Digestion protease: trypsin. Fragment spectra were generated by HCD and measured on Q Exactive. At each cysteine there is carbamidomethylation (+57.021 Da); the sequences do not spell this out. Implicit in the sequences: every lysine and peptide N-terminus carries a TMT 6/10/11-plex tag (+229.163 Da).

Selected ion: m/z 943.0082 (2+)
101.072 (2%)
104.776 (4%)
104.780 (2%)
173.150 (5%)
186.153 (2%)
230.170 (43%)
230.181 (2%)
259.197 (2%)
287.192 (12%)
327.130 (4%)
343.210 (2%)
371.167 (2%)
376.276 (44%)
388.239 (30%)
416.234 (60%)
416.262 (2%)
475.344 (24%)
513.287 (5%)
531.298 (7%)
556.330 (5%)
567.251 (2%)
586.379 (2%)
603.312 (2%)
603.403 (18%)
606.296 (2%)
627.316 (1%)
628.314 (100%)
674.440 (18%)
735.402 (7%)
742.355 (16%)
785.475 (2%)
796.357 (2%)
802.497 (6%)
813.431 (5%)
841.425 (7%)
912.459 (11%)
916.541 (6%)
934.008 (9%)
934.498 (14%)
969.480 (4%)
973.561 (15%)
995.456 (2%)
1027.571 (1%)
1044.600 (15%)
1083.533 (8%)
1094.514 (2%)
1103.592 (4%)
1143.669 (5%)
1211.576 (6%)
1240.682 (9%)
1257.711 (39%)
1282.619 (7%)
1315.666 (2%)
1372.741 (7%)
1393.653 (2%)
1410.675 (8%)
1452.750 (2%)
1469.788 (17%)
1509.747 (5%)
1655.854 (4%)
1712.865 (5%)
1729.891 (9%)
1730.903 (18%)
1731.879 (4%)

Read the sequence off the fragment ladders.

Charge 2+ and m/z 943.0082 put the neutral mass of the precursor at 1884.002 Da.

With water plus a proton (19.018) as the starting point, the y ladder from the C-terminus reads:
y1 376.276: +357.258 = K(+229.16)
y2 475.344: +99.068 = V
y3 603.403: +128.059 = Q
y4 674.440: +71.037 = A
y5 802.497: +128.057 = Q
y6 916.541: +114.044 = N
y7 973.561: +57.020 = G
y8 1044.600: +71.039 = A
y9 1143.669: +99.069 = V
y10 1257.711: +114.042 = N
y11 1372.741: +115.030 = a mass that would fit D
y12 1469.788: +97.047 = P
Last y ion to MH+: 415.22 = a gap consistent with A + D, or E + G, after taking off the terminal +229.16

b ladder as read from the N-terminus, with a proton (1.007) as the base:
b1 287.192: +286.185 = G with the terminal +229.16
b2 416.234: +129.042 = E
b3 513.287: +97.053 = P
b4 628.314: +115.027 = a mass that would fit D
b5 742.355: +114.041 = N
b6 841.425: +99.070 = V
b7 912.459: +71.034 = A
b8 969.480: +57.021 = G
b9 1083.533: +114.053 = N
b10 1211.576: +128.043 = Q
b11 1282.619: +71.043 = A
b12 1410.675: +128.056 = Q
b13 1509.747: +99.072 = V
What is left from the last b ion to MH+ less water: 357.25 = K(+229.16)

So far the sequence reads GEP(115.027 Da)NVAGNQAQVK, with masses in place of the unread parts.

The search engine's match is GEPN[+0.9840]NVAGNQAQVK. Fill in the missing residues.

N[+0.9840] accounts for the 115.027 gap (calc. 115.027).
The peptide's calculated mass is 1884.011 Da.

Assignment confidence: good, 90%
Peak assignments: immonium Q 101.07, whole tag 230.17, a1 259.20, b1 287.19, int(PN[+0.9840]N) 327.13, int(AGNQ) 371.17, y1 376.28, a2 388.24, b2 416.23, y2 475.34, b3 513.29, y3-NH3 586.38, y3 603.40, b4 628.31, y4 674.44, y12++ 735.40, b5 742.36, y5-NH3 785.48, y5 802.50, a6 813.43, b6 841.43, b7 912.46, y6 916.54, parent-H2O++ 934.01, parent-NH3++ 934.50, b8 969.48, y7 973.56, y8-NH3 1027.57, y8 1044.60, b9 1083.53, y9 1143.67, b10 1211.58, y10-NH3 1240.68, y10 1257.71, b11 1282.62, y11 1372.74, b12-NH3 1393.65, b12 1410.68, y12 1469.79, b13 1509.75